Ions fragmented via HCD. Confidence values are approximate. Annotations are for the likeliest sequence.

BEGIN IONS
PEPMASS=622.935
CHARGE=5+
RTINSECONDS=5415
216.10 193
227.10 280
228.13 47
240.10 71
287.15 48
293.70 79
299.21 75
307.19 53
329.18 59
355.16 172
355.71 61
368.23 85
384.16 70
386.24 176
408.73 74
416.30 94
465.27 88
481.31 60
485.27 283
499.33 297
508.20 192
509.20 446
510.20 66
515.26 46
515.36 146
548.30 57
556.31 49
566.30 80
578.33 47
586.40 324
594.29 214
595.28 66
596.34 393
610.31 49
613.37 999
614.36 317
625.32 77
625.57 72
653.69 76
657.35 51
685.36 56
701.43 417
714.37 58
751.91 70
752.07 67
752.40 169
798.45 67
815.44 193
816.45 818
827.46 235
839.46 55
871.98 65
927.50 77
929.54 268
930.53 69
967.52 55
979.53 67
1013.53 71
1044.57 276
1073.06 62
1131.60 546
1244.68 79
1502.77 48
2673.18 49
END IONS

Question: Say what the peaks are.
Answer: y3 +RKL = 416.30; y4 +V = 515.36; y5 +A = 586.40; y5^2+ = 293.70; y6 +D = 701.43; y7 +D = 816.45; y7^2+ = 408.73; y8 +I = 929.54; y8^2+ = 465.27; y9 +D = 1044.57; y10 +S = 1131.60; y10^2+ = 566.30; y11 +I = 1244.68; y14^2+ +KEQ = 815.44; y15^2+ +L = 871.98; y17^2+ +SQ = 979.53; b3 +KGI = 299.21; b4 +S = 386.24; b5 +L = 499.33; b6 +N = 613.37; b6^2+ = 307.19; b7^2+ +P = 355.71; b8 +E = 839.46; b9 +Q = 967.52; y7-H2O = 798.45; y16-NH3^2+ = 927.50; b4-H2O = 368.23; b5-H2O = 481.31; b6-NH3 = 596.34; int SQ = 216.10; int PE = 227.10; int LN = 228.13; int SQL = 329.18; int PEQ = 355.16; int WSQL = 515.26

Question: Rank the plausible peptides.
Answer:
#1 KGISLNPEQWSQLKEQISDIDDAVRKL (0.99)